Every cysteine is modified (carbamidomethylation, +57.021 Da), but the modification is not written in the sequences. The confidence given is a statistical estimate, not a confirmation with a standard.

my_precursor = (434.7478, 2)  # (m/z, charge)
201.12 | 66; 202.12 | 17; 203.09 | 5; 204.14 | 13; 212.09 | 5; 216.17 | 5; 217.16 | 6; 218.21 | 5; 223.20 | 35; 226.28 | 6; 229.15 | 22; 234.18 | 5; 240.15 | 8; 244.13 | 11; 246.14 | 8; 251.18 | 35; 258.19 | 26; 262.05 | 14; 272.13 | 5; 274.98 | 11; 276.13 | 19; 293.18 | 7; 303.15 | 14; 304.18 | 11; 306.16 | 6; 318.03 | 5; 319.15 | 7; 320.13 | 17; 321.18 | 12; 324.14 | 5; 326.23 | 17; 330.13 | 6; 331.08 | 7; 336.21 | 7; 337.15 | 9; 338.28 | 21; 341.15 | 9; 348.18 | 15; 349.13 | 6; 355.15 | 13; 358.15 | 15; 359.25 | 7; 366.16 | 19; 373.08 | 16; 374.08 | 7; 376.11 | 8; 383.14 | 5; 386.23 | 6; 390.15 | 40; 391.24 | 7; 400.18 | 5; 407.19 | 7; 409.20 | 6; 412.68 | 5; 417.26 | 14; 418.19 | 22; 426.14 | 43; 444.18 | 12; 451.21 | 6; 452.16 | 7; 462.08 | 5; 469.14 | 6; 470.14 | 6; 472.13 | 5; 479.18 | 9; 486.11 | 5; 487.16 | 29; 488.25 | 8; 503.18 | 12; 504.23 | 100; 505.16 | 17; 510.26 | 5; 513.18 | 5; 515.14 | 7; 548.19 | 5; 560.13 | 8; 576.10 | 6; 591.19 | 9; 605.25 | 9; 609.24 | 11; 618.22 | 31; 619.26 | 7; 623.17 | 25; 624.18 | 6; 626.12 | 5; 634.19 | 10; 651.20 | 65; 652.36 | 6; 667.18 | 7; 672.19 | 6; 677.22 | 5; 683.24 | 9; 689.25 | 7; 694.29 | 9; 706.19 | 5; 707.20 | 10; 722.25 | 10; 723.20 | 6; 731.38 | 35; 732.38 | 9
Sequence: HLDISGVK
Estimated probability: 0.99
Monoisotopic mass: 867.4814 Da
Precursor error: -0.4 ppm
Share of listed intensity explained: 29%
Protein match: Spore protein YabP (yabP, P37558)
Species: Bacillus subtilis
Order not shown by the fragments: none
Explained peaks:
426.14: prec-H2O++
390.15: y4
731.38: y7
223.20: a2
251.18: b2
618.22: y6
623.17: b6
366.16: b3
348.18: b3-H2O
303.15: y3
503.18: y5
722.25: b7
605.25: b6-H2O
479.18: b4
732.38: y7 iso1
246.14: y2
619.26: y6 iso1
391.24: y4 iso1
624.18: b6 iso1
723.20: b7 iso1
548.19: b5-H2O

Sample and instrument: Taxonomy: Bacillus subtilis subsp. subtilis NCIB 3610 = ATCC 6051 = DSM 10. Experimental condition: strain: NCIB 3610; material: pellicle biofilm cells; time: 32 h. The proteins were cleaved with trypsin. For these spectra the fragmentation method was HCD. Expect fragment mass errors of up to 0.5 m/z.